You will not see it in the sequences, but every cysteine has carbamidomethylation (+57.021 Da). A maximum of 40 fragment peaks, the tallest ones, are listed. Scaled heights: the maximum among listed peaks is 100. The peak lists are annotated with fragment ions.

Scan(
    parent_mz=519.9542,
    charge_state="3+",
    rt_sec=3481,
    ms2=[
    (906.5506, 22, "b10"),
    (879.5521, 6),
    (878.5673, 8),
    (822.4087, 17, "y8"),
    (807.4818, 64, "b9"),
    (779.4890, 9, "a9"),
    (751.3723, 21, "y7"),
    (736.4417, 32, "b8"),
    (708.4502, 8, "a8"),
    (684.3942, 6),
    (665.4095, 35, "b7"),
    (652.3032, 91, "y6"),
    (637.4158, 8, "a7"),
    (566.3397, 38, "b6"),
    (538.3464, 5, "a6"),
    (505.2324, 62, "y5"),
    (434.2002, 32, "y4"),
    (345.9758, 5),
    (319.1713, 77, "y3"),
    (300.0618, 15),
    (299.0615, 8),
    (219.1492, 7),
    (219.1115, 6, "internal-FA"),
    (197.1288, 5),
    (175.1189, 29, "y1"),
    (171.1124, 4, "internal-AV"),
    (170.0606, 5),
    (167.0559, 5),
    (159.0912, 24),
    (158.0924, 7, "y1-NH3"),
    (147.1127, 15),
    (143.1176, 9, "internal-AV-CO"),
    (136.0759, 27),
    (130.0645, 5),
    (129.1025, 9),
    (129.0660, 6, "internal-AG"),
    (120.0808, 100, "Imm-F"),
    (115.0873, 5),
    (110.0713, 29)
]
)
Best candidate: RPLAGAVAAVFADGSR
ID confidence: 0.99
PTMs: none
Intensity explained: 79%
Order taken from the database: R1-A6, G14-S15

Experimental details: Taxon: Microbacterium sp. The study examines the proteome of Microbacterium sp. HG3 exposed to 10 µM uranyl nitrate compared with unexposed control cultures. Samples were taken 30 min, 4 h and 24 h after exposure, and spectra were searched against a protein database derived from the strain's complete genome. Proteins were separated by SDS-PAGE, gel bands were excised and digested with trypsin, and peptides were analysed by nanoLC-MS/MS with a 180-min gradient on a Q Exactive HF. The digest was prepared with trypsin. Spectrometer: Q Exactive HF.